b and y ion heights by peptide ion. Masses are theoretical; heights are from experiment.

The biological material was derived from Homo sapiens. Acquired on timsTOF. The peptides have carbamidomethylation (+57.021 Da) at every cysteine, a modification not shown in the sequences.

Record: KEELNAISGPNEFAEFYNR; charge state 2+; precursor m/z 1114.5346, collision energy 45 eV
500.271 537 b4+
798.436 656 b7+
799.373 626 y6+
946.442 999 y7+
1343.601 552 y11+
1430.634 522 y12+

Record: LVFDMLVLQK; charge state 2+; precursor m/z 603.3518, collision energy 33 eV
213.160 426 b2+
275.171 413 y2+
388.255 304 y3+
475.255 408 b4+
487.324 334 y4+
600.408 352 y5+
606.296 287 b5+
719.380 391 b6+
731.448 999 y6+
846.475 343 y7+
931.532 195 b8+
993.544 235 y8+
1092.612 539 y9+

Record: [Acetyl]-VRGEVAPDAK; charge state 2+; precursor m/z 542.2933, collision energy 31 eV
218.150 475 y2+
430.230 273 y4+
484.251 431 b4+
501.267 349 y5+
583.320 448 b5+
654.357 442 b6+
751.410 257 b7+
786.399 268 y8+
866.437 999 b8+
937.474 229 b9+

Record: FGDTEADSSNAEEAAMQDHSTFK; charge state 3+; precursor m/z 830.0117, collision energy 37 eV
310.164 859 y5++
320.124 584 b3+
395.229 326 y3+
421.172 769 b4+
482.261 421 y4+
532.745 539 y9++
550.214 825 b5+
568.264 432 y10++
619.320 331 y5+
621.251 674 b6+
632.785 460 y11++
734.347 342 y6+
736.278 719 b7+
789.846 309 y14++
823.310 657 b8+
833.362 999 y15++
862.405 152 y7+
876.878 595 y16++
910.342 185 b9+
934.392 471 y17++
969.910 690 y18++
993.446 152 y8+
1003.887 477 b19++
1024.385 270 b10+
1034.432 719 y19++
1064.483 191 y9+
1084.955 247 y20++
1095.422 185 b11+
1135.520 298 y10+
1142.469 404 y21++
1170.980 471 y22++
1171.461 589 b22++
1224.465 298 b12+
1264.563 270 y11+
1353.508 550 b13+
1393.605 303 y12+
1578.685 303 y14+